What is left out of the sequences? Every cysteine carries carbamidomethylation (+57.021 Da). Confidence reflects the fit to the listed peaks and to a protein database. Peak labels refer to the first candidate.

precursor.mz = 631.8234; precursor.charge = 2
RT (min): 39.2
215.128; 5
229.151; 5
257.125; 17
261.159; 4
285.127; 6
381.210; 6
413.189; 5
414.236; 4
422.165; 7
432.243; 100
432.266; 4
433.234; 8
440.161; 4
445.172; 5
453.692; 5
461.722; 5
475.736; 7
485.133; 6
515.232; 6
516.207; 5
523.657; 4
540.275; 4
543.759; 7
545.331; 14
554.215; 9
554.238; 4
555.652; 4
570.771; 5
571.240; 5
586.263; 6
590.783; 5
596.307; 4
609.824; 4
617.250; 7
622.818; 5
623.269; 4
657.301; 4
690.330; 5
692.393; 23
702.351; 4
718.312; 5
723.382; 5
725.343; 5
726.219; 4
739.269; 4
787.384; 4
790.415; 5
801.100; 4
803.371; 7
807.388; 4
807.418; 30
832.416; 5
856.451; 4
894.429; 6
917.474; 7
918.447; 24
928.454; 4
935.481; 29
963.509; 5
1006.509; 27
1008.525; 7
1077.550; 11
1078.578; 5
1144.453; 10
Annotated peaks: 432.243 [y4] | 545.331 [y5] | 692.393 [y6] | 807.418 [y7] | 935.481 [y8] | 1006.509 [y9] | 1077.550 [y10] | 596.307 [y11^2] | 257.125 [b3] | 571.240 [b6] | 718.312 [b7] | 928.454 [b9] | 414.236 [y4-18] | 917.474 [y8-18] | 918.447 [y8-17] | 554.215 [b6-17] | 622.818 [prec-18^2] | 261.159 [int FL]
Candidate sequences:
* ANAAQDFLPTSK [very high]
Formula: C55H87N15O19
Precursor error: +1.6 ppm
Explained intensity: 57%
Bonds covered: 9 of 11
Species: Bos taurus
Precursor neutral mass: 1261.632 Da
Order not shown by the fragments: T10-K12

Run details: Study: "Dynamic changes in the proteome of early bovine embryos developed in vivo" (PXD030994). Sample from Bos taurus. Enzymatic digestion was performed using trypsin. Instrument of acquisition: timsTOF Pro.